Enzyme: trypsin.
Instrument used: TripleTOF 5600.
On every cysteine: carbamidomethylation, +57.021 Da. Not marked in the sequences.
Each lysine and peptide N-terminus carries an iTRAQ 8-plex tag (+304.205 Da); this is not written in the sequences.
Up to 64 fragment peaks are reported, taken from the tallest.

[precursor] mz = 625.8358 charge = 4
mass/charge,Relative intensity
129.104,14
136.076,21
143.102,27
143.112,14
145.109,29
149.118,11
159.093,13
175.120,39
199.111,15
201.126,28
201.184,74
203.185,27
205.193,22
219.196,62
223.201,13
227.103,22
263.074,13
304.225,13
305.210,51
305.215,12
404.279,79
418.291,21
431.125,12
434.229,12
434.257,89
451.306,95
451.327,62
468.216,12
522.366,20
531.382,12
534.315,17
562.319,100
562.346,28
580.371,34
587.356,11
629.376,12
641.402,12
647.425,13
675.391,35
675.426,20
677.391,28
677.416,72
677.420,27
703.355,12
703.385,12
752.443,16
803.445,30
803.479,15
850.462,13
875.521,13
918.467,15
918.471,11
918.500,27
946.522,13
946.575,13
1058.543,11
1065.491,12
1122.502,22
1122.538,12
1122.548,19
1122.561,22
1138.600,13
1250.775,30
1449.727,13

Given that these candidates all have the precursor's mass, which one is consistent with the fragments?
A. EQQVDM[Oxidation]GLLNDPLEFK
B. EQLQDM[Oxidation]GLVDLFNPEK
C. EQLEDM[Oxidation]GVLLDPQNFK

B fits best. The number of matched b and y ions is 3 for A, 10 for B and 4 for C.

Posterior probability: 0.99
Marked peaks: 305.215 tag ion, 434.257 b1, 451.327 y1, 534.315 a2, 562.319 b2, 562.346 y2-H2O, 580.371 y2, 675.391 b3, 677.416 y3, 803.445 b4, 918.471 b5, 1058.543 b7-CH4SO, 1122.538 b7, 1449.727 b10